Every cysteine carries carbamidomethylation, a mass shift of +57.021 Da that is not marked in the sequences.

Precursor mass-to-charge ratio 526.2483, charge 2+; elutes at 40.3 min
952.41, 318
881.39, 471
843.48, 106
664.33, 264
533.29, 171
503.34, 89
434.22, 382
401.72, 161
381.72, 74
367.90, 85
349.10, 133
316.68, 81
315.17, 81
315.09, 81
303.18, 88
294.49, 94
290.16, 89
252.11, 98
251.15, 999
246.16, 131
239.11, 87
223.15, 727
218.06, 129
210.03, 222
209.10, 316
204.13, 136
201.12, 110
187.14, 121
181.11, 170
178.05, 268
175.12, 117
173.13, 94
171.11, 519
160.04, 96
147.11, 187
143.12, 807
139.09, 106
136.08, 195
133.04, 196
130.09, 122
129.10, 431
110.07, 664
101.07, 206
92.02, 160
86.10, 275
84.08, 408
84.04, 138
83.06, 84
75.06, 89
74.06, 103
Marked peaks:
ion	m/z
y1 +K	147.11
y2 +G	204.13
y4 +TE	434.22
y5 +V	533.29
y6 +M	664.33
y8 +GC	881.39
y9 +A	952.41
b2 +VA	171.11
y1-H2O	129.10
y1-NH3	130.09
y3-H2O	315.17
a2	143.12
GCM internal	349.10
imm(T)	74.06
imm(E-H2O)	84.04
imm(K-NH3)	84.08
imm(C(cam))	133.04
Likeliest peptide: VAGCMVTEGK
Confidence: 99%
Mods: only the fixed ones | Theoretical neutral mass: 1050.4838 Da | Precursor mass error: -1.7 ppm | Explained intensity: 43% | Backbone bonds with an ion: 7 of 9 | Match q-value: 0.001

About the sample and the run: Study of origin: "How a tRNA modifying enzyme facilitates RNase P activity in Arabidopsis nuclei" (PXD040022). The sample is from Nicotiana benthamiana. Sample conditions: material: leaves; extract: immunoprecipitation. Protease used: trypsin. For these measurements the instrument was Q Exactive.